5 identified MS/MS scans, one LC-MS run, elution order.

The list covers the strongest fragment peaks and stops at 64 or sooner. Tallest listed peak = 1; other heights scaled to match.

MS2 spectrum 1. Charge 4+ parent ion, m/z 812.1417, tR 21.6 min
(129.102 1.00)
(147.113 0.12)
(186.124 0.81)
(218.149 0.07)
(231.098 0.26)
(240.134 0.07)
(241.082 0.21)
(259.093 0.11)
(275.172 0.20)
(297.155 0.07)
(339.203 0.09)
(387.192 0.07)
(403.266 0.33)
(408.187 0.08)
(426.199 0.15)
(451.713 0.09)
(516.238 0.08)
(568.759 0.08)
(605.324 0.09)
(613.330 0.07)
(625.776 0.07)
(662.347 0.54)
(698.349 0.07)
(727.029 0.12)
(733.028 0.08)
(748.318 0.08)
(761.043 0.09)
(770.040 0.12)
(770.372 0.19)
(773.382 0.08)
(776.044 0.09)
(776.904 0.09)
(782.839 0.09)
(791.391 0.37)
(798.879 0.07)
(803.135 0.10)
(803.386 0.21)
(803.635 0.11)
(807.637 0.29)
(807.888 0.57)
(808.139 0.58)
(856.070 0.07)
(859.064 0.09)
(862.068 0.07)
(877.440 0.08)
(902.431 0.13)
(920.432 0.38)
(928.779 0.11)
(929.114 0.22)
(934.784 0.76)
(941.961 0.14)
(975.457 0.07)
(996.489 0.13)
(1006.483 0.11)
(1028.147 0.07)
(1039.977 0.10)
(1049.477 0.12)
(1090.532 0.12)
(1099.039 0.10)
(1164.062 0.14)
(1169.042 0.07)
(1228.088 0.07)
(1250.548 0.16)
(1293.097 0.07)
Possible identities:
* EEGKPLQQEKEKEKAGGEGGSEEEGSDKGAK	confident
Explained peaks: 129.102 (y1-H2O), 147.113 (y1), 186.124 (int. GK), 218.149 (y2), 231.098 (a2), 241.082 (b2-H2O), 259.093 (b2), 275.172 (y3), 339.203 (int. PLQ), 387.192 (y8-H2O^2), 403.266 (y4), 426.199 (b4-H2O), 451.713 (y9-H2O^2), 516.238 (y10-H2O^2), 568.759 (y11^2), 605.324 (y6), 625.776 (y13^2), 662.347 (y7), 733.028 (b21^3), 773.382 (y8-H2O), 776.044 (b22^3), 782.839 (y17^2), 791.391 (y8), 807.637 (p-H2O^4), 807.888 (p-NH3^4), 808.139 (p-NH3^4 M+1), 862.068 (b24^3), 902.431 (y26^3), 920.432 (y9), 934.784 (y27^3), 975.457 (y20^2), 996.489 (y29^3), 1039.977 (y21^2), 1049.477 (y10), 1090.532 (b21-NH3^2), 1099.039 (b21^2), 1228.088 (b23^2), 1250.548 (y13)

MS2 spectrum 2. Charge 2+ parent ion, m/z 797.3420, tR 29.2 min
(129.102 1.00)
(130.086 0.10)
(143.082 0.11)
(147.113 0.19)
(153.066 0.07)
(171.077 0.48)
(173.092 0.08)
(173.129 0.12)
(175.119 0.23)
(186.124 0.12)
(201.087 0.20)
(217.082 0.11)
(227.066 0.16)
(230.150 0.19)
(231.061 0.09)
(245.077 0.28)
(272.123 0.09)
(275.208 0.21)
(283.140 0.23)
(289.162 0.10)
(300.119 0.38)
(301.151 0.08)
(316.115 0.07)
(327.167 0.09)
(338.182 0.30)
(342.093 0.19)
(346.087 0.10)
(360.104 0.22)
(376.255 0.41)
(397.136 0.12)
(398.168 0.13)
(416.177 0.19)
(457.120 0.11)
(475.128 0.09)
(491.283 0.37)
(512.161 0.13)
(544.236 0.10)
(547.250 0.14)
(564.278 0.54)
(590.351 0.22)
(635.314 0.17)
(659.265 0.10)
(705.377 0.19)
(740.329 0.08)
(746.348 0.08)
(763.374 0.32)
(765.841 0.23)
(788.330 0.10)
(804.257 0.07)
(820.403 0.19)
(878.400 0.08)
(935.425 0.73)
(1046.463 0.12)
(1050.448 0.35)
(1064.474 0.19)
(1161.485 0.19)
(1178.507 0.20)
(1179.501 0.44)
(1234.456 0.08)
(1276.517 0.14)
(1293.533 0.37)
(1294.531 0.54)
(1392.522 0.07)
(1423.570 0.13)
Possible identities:
* N[+0.9840]GKDQDGDQAPEYR	confident
Explained peaks: 175.119 (y1), 283.140 (b3-H2O), 301.151 (b3), 338.182 (y2), 398.168 (b4-H2O), 416.177 (b4), 544.236 (b5), 547.250 (y4-NH3), 564.278 (y4), 635.314 (y5), 659.265 (b6), 746.348 (y6-NH3), 763.374 (y6), 788.330 (p-H2O^2), 878.400 (y7), 935.425 (y8), 1050.448 (y9), 1161.485 (y10-NH3), 1178.507 (y10), 1276.517 (y11-NH3), 1293.533 (y11), 1294.531 (y11 M+1)

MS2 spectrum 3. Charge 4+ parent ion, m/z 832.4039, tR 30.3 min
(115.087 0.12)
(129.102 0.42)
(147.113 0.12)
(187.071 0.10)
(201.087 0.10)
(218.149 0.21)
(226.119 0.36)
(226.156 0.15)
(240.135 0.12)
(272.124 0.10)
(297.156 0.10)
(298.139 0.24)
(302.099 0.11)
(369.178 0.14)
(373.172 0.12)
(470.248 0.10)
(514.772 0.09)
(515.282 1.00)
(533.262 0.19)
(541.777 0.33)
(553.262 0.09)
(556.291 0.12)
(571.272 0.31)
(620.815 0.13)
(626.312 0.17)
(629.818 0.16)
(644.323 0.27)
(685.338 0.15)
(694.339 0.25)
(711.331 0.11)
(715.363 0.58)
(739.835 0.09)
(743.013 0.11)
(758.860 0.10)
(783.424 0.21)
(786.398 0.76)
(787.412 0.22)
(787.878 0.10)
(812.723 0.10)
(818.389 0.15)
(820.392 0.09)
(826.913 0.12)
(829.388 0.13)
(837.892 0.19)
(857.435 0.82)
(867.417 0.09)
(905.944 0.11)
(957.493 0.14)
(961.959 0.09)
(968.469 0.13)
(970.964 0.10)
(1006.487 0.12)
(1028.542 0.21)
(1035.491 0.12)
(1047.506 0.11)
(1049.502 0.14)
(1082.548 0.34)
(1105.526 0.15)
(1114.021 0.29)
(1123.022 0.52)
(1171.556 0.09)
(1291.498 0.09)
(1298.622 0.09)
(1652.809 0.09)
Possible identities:
* EKDKKAEGAATEEEGTPKESEPQAAAEPAEAK	confident
Explained peaks: 129.102 (y1-H2O), 147.113 (y1), 187.071 (int. EG), 201.087 (int. AE), 218.149 (y2), 226.119 (int. PQ), 226.156 (int. PK), 240.135 (b2-H2O), 272.124 (int. AAE), 297.156 (int. PQA), 298.139 (int. AEP), 369.178 (int. AAEP), 373.172 (b3), 470.248 (b9-H2O^2), 514.772 (b10^2), 515.282 (y5), 533.262 (y11-NH3^2), 541.777 (y11^2), 556.291 (b11-H2O^2), 571.272 (int. PKESE), 620.815 (b12-H2O^2), 626.312 (y6-H2O), 629.818 (b12^2), 644.323 (y6), 685.338 (b13-H2O^2), 694.339 (b13^2), 715.363 (y7), 758.860 (b14^2), 786.398 (y8), 818.389 (y16-NH3^2), 826.913 (y16^2), 829.388 (b16-NH3^2), 837.892 (b16^2), 857.435 (y9), 905.944 (y18^2), 957.493 (b9), 961.959 (y19-NH3^2), 968.469 (y10-NH3), 1028.542 (b10), 1049.502 (b20-H2O^2), 1082.548 (y11), 1114.021 (b21-H2O^2), 1123.022 (b21^2), 1171.556 (b22^2), 1298.622 (y13), 1652.809 (y16)

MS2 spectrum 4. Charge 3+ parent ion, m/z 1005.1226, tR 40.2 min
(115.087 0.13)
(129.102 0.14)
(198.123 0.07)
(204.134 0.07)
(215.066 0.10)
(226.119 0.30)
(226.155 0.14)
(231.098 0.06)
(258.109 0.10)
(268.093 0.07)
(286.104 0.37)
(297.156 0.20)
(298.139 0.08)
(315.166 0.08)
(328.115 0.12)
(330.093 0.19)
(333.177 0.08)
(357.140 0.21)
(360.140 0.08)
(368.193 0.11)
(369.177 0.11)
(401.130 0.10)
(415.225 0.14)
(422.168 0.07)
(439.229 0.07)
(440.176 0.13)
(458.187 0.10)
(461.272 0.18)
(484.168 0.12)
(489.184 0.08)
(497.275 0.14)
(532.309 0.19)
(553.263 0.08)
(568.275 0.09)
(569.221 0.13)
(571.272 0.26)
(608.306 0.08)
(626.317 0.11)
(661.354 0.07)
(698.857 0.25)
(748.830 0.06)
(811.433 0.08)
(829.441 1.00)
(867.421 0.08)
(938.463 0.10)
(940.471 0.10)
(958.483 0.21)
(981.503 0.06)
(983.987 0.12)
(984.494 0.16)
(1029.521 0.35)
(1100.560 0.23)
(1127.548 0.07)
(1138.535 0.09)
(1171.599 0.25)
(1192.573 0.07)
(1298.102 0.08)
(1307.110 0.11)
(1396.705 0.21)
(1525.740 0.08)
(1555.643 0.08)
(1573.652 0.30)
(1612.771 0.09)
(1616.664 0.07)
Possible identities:
* AEGAATEEEGTPKESEPQAAAEPAEAKEGK picked at isotope +1	fairly confident
Explained peaks: 129.102 (y1-H2O), 198.123 (int. PQ-CO), 204.134 (y2), 226.119 (int. PQ), 226.155 (int. PK), 231.098 (int. TE), 258.109 (b3), 297.156 (int. PQA), 298.139 (int. AEP), 315.166 (y3-H2O), 333.177 (y3), 360.140 (int. TEE), 368.193 (int. PQAA), 369.177 (int. AAEP), 415.225 (y8^2), 439.229 (int. PQAAA), 461.272 (y4), 489.184 (int. TEEE), 497.275 (int. PAEAK), 532.309 (y5), 568.275 (int. PQAAAE), 571.272 (int. PKESE), 626.317 (int. PAEAKE), 661.354 (y6), 698.857 (y14^2), 811.433 (y8-H2O), 829.441 (y8), 940.471 (y9-H2O), 958.483 (y9), 983.987 (y19^2), 984.494 (y19^2 M+1), 1029.521 (y10), 1100.560 (y11), 1127.548 (y22^2), 1171.599 (y12), 1298.102 (y25-H2O^2), 1307.110 (y25^2), 1396.705 (y14), 1525.740 (y15), 1612.771 (y16)

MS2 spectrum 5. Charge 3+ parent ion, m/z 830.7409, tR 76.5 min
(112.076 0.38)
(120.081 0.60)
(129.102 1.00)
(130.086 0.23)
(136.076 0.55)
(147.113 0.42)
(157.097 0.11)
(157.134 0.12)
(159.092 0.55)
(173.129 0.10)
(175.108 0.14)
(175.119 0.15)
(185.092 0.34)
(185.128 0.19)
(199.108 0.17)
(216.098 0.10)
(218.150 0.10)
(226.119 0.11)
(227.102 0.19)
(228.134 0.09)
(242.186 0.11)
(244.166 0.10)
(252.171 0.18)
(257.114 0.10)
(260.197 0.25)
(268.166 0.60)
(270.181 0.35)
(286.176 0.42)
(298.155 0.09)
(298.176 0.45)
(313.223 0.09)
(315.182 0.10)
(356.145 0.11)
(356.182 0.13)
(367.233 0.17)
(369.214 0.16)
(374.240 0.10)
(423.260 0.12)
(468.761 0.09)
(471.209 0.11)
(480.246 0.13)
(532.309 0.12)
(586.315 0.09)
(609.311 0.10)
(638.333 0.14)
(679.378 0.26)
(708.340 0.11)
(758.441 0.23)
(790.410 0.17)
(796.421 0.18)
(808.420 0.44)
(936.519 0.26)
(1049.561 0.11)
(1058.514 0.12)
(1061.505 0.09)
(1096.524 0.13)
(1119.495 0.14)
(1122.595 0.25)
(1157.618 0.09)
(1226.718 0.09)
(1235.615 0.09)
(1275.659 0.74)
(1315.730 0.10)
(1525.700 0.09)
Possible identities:
* [+43.0058]-KIADEKYNDTFWKEFGTNIK	fairly confident
Explained peaks: 120.081 (immonium F), 129.102 (y1-H2O), 130.086 (y1-NH3), 136.076 (immonium Y), 147.113 (y1), 159.092 (immonium W), 242.186 (y2-H2O), 260.197 (y2), 268.166 (b2-NH3), 374.240 (y3), 468.761 (y8^2), 532.309 (y5), 679.378 (y6), 790.410 (y7-H2O), 808.420 (y7), 936.519 (y8), 1122.595 (y9)

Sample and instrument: The sample originates from Homo sapiens. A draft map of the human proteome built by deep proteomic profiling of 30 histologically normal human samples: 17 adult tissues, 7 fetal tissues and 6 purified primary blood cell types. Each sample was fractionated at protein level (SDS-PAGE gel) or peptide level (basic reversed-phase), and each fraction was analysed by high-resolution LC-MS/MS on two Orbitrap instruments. The peptides come from proteins digested with trypsin. Fragmentation technique: HCD.